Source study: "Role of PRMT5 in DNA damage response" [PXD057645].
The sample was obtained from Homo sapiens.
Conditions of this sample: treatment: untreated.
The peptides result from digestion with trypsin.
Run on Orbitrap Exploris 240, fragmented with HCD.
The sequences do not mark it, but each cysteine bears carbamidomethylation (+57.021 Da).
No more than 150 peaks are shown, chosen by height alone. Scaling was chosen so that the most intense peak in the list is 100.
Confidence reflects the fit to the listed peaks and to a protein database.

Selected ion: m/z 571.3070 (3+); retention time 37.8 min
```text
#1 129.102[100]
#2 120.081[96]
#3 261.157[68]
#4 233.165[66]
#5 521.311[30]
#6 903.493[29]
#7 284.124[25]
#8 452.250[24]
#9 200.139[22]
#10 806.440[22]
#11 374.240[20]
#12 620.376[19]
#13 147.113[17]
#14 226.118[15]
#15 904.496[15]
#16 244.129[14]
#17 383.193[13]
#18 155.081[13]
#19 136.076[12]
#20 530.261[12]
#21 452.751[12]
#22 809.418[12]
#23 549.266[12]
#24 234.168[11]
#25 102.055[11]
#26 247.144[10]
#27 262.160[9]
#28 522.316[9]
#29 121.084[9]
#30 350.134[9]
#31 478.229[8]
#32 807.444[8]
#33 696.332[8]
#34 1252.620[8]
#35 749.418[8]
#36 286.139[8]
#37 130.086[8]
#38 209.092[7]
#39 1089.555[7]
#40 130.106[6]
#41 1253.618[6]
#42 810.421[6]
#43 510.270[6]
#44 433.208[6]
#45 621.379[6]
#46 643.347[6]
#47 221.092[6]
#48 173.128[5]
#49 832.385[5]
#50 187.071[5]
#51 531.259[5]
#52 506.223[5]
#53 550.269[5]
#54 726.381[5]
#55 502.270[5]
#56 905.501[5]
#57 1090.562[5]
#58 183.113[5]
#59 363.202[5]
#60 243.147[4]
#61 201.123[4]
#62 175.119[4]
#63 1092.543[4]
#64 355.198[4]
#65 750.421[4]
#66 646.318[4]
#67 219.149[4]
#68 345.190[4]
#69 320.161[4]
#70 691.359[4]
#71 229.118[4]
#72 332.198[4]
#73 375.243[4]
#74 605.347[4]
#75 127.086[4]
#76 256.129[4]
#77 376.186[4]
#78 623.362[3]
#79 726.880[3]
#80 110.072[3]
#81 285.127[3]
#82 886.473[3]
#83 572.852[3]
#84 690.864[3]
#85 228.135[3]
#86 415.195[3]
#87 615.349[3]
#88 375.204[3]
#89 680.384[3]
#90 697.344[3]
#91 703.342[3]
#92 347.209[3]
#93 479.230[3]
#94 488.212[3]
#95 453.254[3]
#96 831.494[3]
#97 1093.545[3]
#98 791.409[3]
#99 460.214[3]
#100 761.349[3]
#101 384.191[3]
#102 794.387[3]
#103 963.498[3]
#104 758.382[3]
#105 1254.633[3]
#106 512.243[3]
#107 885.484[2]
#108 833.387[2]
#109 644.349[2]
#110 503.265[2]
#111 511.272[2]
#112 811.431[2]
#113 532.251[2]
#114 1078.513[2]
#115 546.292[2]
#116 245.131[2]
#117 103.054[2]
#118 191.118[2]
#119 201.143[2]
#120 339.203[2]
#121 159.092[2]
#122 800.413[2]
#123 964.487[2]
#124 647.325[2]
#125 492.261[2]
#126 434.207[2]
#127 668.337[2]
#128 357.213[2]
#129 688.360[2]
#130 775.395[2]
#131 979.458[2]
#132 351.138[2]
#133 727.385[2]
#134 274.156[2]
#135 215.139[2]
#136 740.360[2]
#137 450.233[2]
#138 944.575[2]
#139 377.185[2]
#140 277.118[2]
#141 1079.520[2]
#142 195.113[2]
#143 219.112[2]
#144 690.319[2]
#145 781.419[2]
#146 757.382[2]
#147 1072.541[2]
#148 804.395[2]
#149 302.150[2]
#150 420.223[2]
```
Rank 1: LFAKYGEPGEVFINK, probability 0.99
Modified residues: none
Molecular formula: C82H122N18O22
Theoretical neutral mass: 1710.8981 Da
Precursor error: +0.6 ppm
Matched intensity: 82%
Cleavages seen: 12 of 14
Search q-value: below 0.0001
Protein match: Splicing factor, proline- and glutamine-rich (SFPQ, P23246)
Observed mass: 1710.899 Da
Order not fixed by the main ion series: L1-F2, G6-E7
Explained peaks: 102.055 = Imm-E | 120.081 = Imm-F | 121.084 = Imm-F iso1 | 127.086 = internal PG-CO | 129.102 = y1-H2O | 130.086 = y1-NH3 | 130.106 = y1-H2O iso1 | 136.076 = Imm-Y | 147.113 = y1 | 155.081 = internal PG | 187.071 = internal GE | 191.118 = internal FA-CO | 200.139 = internal AK | 201.123 = internal EV-CO | 201.143 = internal AK iso1 | 219.112 = internal FA | 219.149 = internal VF-CO | 221.092 = internal YG | 228.135 = internal IN | 229.118 = internal EV | 233.165 = a2 | 234.168 = a2 iso1 | 243.147 = b2-H2O | 244.129 = y2-NH3 | 245.131 = y2-NH3 iso1 | 247.144 = internal VF | 261.157 = b2 | 262.160 = b2 iso1 | 284.124 = internal GEP | 285.127 = internal GEP iso1 | 286.139 = internal GEV | 332.198 = b3 | 347.209 = internal FAK | 350.134 = internal YGE | 351.138 = internal YGE iso1 | 357.213 = y3-NH3 | 363.202 = internal AKY | 374.240 = y3 | 375.204 = internal FIN | 375.243 = y3 iso1 | 376.186 = internal EVF | 377.185 = internal EVF iso1 | 383.193 = internal PGEV | 420.223 = internal AKYG | 433.208 = internal GEVF | 434.207 = internal GEVF iso1 | 452.250 = y8++ | 452.751 = y8++ iso1 | 453.254 = y8++ iso2 | 478.229 = internal KYGE | 479.230 = internal KYGE iso1 | 510.270 = internal FAKY | 511.272 = internal FAKY iso1 | 521.311 = y4 | 522.316 = y4 iso1 | 530.261 = internal PGEVF | 605.347 = b5-H2O | 620.376 = y5 | 621.379 = y5 iso1 | 643.347 = internal PGEVFI | 644.349 = internal PGEVFI iso1 | 690.864 = y12++ | 691.359 = y12++ iso1 | 726.381 = b13++ | 726.880 = b13++ iso1 | 727.385 = b13++ iso2 | 749.418 = y6 | 750.421 = y6 iso1 | 781.419 = a7 | 791.409 = b7-H2O | 806.440 = y7 | 807.444 = y7 iso1 | 809.418 = b7 | 810.421 = b7 iso1 | 811.431 = b7 iso2 | 885.484 = y8-H2O | 886.473 = y8-NH3 | 903.493 = y8 | 904.496 = y8 iso1 | 905.501 = y8 iso2 | 963.498 = b9 | 1089.555 = y10 | 1090.562 = y10 iso1 | 1092.543 = b10 | 1093.545 = b10 iso1 | 1252.620 = y11 | 1253.618 = y11 iso1